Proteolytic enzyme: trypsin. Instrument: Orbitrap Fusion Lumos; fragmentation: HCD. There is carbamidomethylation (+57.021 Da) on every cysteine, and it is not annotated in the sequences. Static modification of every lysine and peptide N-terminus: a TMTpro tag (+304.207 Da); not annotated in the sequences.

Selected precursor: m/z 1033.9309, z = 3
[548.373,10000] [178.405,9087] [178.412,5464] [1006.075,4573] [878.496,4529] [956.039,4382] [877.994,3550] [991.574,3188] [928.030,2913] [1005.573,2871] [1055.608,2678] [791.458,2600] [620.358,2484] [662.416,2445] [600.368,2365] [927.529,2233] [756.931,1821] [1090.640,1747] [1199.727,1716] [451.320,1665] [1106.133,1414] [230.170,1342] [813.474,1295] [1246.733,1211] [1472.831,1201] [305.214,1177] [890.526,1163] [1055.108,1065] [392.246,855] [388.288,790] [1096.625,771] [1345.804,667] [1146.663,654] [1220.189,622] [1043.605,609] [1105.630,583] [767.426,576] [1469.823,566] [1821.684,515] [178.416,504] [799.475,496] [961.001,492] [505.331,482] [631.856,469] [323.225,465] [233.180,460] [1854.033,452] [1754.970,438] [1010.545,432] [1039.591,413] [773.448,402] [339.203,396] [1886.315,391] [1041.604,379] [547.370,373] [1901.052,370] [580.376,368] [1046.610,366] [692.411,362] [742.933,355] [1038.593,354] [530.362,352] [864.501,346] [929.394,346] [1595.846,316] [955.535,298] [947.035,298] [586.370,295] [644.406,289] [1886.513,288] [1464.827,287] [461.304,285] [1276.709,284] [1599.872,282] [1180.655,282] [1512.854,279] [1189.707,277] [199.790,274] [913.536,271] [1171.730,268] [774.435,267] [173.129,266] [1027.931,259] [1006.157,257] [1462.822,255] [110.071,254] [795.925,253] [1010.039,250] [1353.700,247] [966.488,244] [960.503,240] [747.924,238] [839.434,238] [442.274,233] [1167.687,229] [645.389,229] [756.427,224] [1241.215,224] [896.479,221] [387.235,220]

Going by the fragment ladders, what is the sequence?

Charge 3+ and m/z 1033.9309 put the neutral mass of the precursor at 3098.771 Da.

y ions read from the C-terminal end; the starting point is water plus a proton (19.018):
y1 451.320: +432.302 = K(+304.21)
y2 548.373: +97.053 = P
y3 662.416: +114.043 = N
y4 791.458: +129.042 = E
y5 890.526: +99.068 = V
y6 991.574: +101.048 = T
y7 1090.640: +99.066 = V
y8 1189.707: +99.067 = V
y9 1246.733: +57.026 = G
y10 1345.804: +99.071 = V
y? 1901.052: +555.248 = unidentified residues
From the final y ion to the whole peptide (MH+): 1198.73 = unidentified residues

b ions, from the N-terminus, starting at a proton (1.007):
b1 392.246: +391.239 = S with the terminal +304.21
b2 505.331: +113.085 = L/I
b3 620.358: +115.027 = D
b4 767.426: +147.068 = F
b5 1199.727: +432.301 = K(+304.21)
b? 1512.854: +313.127 = unidentified residues
b? 1754.970: +242.116 = maybe E + L/I, or N + Q; order not shown

Combined: SLDFK[313.127][242.116]VGVVTVENPK. These steps give only the mass of each gap. Each L may be isoleucine.

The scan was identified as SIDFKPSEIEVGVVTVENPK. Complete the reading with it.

313.127 Da is PSE, whose residues add up to 313.127.
242.116 Da is IE, whose residues add up to 242.127.
Whole peptide: calculated 3098.769 Da, measured 3098.771.

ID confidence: 0.99
Fragment ions:
mz,ion
548.373,y2
1006.075,b13++ iso1
878.496,b10++ iso1
956.039,b12++
877.994,b10++
991.574,y6
928.030,b11++ iso1
1005.573,b13++
791.458,y4
620.358,b3
662.416,y3
600.368,b5++
927.529,b11++
756.931,b8++
1090.640,y7
1199.727,b5
451.320,y1
1106.133,b15++ iso1
813.474,b9++
1246.733,y9
305.214,cleaved tag
890.526,y5
1055.108,b14++
392.246,b1
1096.625,b15-H2O++
1345.804,y10
1105.630,b15++
767.426,b4
505.331,b2
1754.970,b10
773.448,y4-H2O
1901.052,y15
580.376,int(FK)
692.411,b7++
530.362,y2-H2O
947.035,b12-H2O++
644.406,y3-H2O
1276.709,b18++
1512.854,b8
1189.707,y8
1171.730,a5
774.435,y4-NH3
1027.931,prec-H2O+++
747.924,b8-H2O++
645.389,y3-NH3